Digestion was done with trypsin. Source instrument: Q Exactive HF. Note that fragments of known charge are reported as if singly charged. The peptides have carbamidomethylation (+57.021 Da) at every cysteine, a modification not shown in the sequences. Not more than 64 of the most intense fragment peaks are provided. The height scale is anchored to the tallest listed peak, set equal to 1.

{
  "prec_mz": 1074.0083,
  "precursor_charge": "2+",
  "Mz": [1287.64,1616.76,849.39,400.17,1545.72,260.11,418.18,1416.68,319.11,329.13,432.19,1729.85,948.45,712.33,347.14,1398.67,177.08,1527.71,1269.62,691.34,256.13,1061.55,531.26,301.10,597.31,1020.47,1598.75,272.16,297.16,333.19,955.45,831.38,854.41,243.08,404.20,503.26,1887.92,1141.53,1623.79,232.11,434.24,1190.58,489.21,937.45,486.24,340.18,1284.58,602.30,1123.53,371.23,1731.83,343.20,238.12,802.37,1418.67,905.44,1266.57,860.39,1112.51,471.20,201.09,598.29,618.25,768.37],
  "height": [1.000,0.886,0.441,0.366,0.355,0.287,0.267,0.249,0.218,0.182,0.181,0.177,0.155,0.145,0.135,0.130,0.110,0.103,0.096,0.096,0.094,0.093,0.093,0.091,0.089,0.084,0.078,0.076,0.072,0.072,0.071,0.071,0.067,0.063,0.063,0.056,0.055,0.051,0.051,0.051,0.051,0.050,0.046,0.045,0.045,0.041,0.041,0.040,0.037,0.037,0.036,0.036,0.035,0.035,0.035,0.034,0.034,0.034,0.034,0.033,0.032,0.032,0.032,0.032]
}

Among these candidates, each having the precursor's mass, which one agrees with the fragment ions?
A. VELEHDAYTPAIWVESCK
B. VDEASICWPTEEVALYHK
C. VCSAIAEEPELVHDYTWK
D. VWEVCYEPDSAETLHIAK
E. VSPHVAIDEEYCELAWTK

Select C (VCSAIAEEPELVHDYTWK).

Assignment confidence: 99%
Assigned peaks: y10+ (1287.64); y13+ (1616.76); y6+ (849.39); b4-H2O+ (400.17); y12+ (1545.72); b2+ (260.11); b4+ (418.18); y11+ (1416.68); CSA internal (319.11); b3-H2O+ (329.13); CSAI internal (432.19); y14+ (1729.85); y7+ (948.45); y5+ (712.33); b3+ (347.14); y11-H2O+ (1398.67); y12-H2O+ (1527.71); y10-H2O+ (1269.62); PELVHD internal (691.34); y8+ (1061.55); b5+ (531.26); CSA-H2O internal (301.10); y4+ (597.31); y13-H2O+ (1598.75); SAI internal (272.16); y2+ (333.19); y6-H2O+ (831.38); a5+ (503.26); y16+ (1887.92); a2+ (232.11); y3+ (434.24); y9+ (1190.58); PEL internal (340.18); b6+ (602.30); SAIA internal (343.20); b8+ (860.39); AE internal (201.09)